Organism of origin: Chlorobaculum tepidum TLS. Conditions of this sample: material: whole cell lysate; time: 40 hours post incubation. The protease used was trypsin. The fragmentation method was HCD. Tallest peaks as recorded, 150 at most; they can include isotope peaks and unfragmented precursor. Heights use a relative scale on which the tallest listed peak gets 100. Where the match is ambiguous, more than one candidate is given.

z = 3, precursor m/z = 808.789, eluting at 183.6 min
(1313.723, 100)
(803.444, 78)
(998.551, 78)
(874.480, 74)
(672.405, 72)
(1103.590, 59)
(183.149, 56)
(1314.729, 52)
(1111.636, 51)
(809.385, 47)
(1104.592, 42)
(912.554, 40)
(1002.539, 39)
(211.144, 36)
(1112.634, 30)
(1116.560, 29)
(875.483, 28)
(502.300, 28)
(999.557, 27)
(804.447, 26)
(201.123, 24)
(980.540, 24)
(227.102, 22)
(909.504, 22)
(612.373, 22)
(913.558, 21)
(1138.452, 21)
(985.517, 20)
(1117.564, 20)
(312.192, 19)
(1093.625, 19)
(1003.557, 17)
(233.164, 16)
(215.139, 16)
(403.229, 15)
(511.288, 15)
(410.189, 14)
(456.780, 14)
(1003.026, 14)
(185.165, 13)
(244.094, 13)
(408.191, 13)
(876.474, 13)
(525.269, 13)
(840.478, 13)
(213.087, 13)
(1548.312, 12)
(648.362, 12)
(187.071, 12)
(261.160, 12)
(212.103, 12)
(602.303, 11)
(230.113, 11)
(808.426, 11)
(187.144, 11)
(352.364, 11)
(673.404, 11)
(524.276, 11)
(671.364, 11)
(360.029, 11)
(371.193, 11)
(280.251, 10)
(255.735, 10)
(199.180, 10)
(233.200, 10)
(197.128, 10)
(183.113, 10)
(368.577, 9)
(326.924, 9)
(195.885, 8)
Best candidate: KLQEILDSAIPLTQAMGIVVER (confidence 0.99)
Formula: C107H186N28O33S; Theoretical neutral mass: 2423.3458 Da; Share of listed intensity explained: 67%; Bond coverage: 11 of 21; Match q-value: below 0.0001; From protein: Thioesterase putative domain-containing protein (CT0459, Q8KF72); Neutral mass: 2423.345 Da
Marked peaks:
m/z 183.149: int(IP-CO)
m/z 187.144: int(LT-CO)
m/z 197.128: int(LT-H2O)
m/z 211.144: int(IP)
m/z 212.103: int(TQ-H2O)
m/z 215.139: int(LT)
m/z 230.113: int(TQ)
m/z 312.192: int(PLT)
m/z 371.193: int(LQE)
m/z 403.229: y3
m/z 502.300: y4
m/z 511.288: int(PLTQA)
m/z 612.373: b5
m/z 648.362: y12-H2O^2
m/z 672.405: y6
m/z 673.404: y6 isotope
m/z 803.444: y7
m/z 804.447: y7 isotope
m/z 840.478: b7
m/z 874.480: y8
m/z 875.483: y8 isotope
m/z 909.504: b8-H2O
m/z 980.540: b9-H2O
m/z 985.517: y9-NH3
m/z 998.551: b9
m/z 999.557: b9 isotope
m/z 1002.539: y9
m/z 1093.625: b10-H2O
m/z 1103.590: y10
m/z 1104.592: y10 isotope
m/z 1111.636: b10
m/z 1112.634: b10 isotope
m/z 1313.723: y12
m/z 1314.729: y12 isotope